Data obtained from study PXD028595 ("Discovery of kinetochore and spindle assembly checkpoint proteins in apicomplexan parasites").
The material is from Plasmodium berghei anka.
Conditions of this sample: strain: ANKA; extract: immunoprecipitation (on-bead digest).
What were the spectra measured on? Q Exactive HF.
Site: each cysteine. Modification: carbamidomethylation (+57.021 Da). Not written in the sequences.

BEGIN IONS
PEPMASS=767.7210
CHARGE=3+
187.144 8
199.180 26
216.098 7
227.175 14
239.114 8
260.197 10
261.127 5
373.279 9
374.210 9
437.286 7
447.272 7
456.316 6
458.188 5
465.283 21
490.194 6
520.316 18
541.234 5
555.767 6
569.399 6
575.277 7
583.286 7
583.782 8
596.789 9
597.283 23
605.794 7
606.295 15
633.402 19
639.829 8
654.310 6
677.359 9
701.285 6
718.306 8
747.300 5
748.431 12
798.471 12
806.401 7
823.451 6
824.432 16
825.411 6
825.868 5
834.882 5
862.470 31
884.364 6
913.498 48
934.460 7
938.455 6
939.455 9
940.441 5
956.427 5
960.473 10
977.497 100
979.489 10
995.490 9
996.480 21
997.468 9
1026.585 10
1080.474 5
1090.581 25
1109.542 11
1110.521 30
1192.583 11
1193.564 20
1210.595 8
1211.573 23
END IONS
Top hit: IITHPN(deam)FN(deam)GNTLDNDIM(ox)LIK
ID confidence: 95%
Mods: deamidation on N6, deamidation on N8 and oxidation on M17 | Chemical formula: C101H161N25O34S | Calculated mass: 2300.1358 Da | Mass error: +2.3 ppm | Matched intensity: 79%
Assignments: 977.50 y8, 913.50 y8-CH4SO, 862.47 y7, 1110.52 b10, 199.18 a2, 1090.58 y9, 597.28 b11-H2O^2, 1211.57 b11, 465.28 b4, 996.48 b9, 1193.56 b11-H2O, 633.40 y5, 520.32 y4, 824.43 b7, 606.30 b11^2, 227.18 b2, 748.43 y6, 798.47 y7-CH4SO, 960.47 y8-NH3, 260.20 y2, 1026.59 y9-CH4SO, 373.28 y3, 677.36 b6, 997.47 b9 iso1, 939.46 b8, 374.21 int(IM(ox)L), 239.11 int(TH), 187.14 y3^2, 447.27 b4-H2O, 437.29 a4, 216.10 int(NT), 456.32 y4-CH4SO, 555.77 b10^2, 490.19 int(NDIM(ox)), 569.40 y5-CH4SO, 654.31 b12-NH3^2, 834.88 b15^2, 458.19 int(LDND), 261.13 int(IM(ox)), 956.43 b17-NH3^2, 825.87 b15-H2O^2